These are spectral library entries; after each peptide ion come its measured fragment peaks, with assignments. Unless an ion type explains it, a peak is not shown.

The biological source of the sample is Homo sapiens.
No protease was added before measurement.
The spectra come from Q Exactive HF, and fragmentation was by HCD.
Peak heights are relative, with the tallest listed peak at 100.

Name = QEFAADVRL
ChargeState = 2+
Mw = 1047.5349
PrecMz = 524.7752
Mass;int %;ion
84.045;15;imm. E-H2O
86.097;58;imm. L/I
101.072;10;a1+
102.056;13;imm. E
120.081;93;imm. F
132.102;28;y1+
191.118;9;internal FA-CO
219.113;9;internal FA
230.114;16;a2+
240.098;27;b2-H2O+
241.082;14;b2-NH3+
258.109;19;b2+
271.177;5;y2-NH3+
288.203;6;y2+
387.167;11;b3-H2O+
387.272;100;y3+
388.151;28;b3-NH3+
405.178;5;b3+
458.204;6;b4-H2O+
459.189;7;b4-NH3+
459.229;13;b8++
502.299;23;y4+
515.770;43;prec-H2O++
573.336;42;y5+
644.271;18;b6-H2O+
644.374;41;y6+
791.443;46;y7+
920.486;5;y8+
Assignment confidence: secure

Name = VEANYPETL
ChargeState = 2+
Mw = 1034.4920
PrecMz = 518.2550
Mass;int %;ion
72.082;55;imm. V
74.061;49;imm. T
84.045;7;imm. E-H2O
86.097;100;imm. L/I
102.056;16;imm. E
132.102;90;y1+
136.076;23;imm. Y
186.088;13;internal AN
199.108;17;internal PE-CO
201.088;6;internal EA
201.124;50;a2+
215.139;21;y2-H2O+
227.103;54;internal PE
229.119;55;b2+
233.150;87;y2+
250.119;11;internal NY-CO
278.114;10;internal NY
282.146;7;b3-H2O+
297.120;13;internal EAN-H2O
300.156;16;b3+
310.140;11;internal PET-H2O
315.131;16;internal EAN
328.151;29;internal PET
344.182;6;y3-H2O+
349.151;12;internal ANY
390.167;7;internal YPE
414.200;16;b4+
441.235;47;y4-H2O+
459.246;31;y4+
478.195;13;internal EANY
549.268;17;a5+
560.236;8;b5-NH3+
577.263;41;b5+
604.299;6;y5-H2O+
Assignment confidence: secure

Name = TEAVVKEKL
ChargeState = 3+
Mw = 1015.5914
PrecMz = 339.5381
Mass;int %;ion
72.081;76;imm. V
74.061;54;a1+
84.045;46;imm. E-H2O
84.081;26;imm. K-NH3
86.097;100;imm. L/I
102.056;22;imm. E
132.102;40;y1+
143.118;44;internal AV-CO
171.113;19;internal AV
173.092;14;internal EA-CO
183.077;9;internal EA-H2O
201.087;17;internal EA
203.103;42;a2+
213.087;7;b2-H2O+
228.171;9;internal VK
231.098;14;b2+
260.197;21;y2+
282.145;7;internal EAV-H2O
300.156;7;internal EAV
302.135;10;b3+
308.705;13;y5++
357.213;8;internal VKE
358.239;14;y6++
371.230;8;y3-H2O+
386.241;11;internal KEK
389.239;14;y3+
393.758;24;y7++
449.275;23;y8-H2O++
458.281;10;y8++
485.310;12;internal VKEK
517.335;25;y4+
616.404;34;y5+
715.474;8;y6+
Assignment confidence: secure

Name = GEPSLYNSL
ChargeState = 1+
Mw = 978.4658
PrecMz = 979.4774
Mass;int %;ion
70.066;36;imm. P
86.097;15;imm. L/I
136.076;30;imm. Y
187.072;12;b2+
201.124;20;y2-H2O+
219.134;17;y2+
280.166;100;internal PSL-H2O
284.125;17;b3+
298.177;97;internal PSL
315.167;16;y3-H2O+
333.178;14;y3+
353.146;25;b4-H2O+
365.146;26;internal YNS
371.157;13;b4+
391.198;20;internal LYN
456.247;15;a5+
461.240;49;internal PSLY
466.231;58;b5-H2O+
478.232;30;y4-H2O+
479.215;11;y4-NH3+
484.242;55;b5+
496.242;19;y4+
575.285;46;internal PSLYN
609.327;10;y5+
619.312;25;a6+
629.295;14;b6-H2O+
647.305;48;b6+
662.314;19;internal PSLYNS
744.324;12;b7-NH3+
775.401;17;y7-H2O+
776.385;29;y7-NH3+
793.410;96;y7+
Assignment confidence: secure